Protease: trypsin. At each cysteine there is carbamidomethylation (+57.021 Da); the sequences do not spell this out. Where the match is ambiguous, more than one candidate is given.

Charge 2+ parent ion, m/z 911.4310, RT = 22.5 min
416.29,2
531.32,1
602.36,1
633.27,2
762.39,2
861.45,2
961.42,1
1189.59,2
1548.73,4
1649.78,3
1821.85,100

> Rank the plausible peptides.
  TATTEQ[+0.9840]AQEVCADIRK - 95%

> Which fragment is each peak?
  1821.85 prec+
  1548.73 y13+
  1649.78 y14+
  633.27 b6+
  416.29 y3+
  1189.59 y10+
  762.39 y6+
  861.45 y7+
  602.36 y5+
  961.42 b9+
  531.32 y4+

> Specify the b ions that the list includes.
b6 and b9.

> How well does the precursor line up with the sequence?
Calculated m/z: 911.4360; error: -5.5 ppm.

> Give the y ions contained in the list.
y3, y4, y5, y6, y7, y10, y13 and y14.

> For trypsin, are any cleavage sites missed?
No cut occurred after R15, so the count is 1.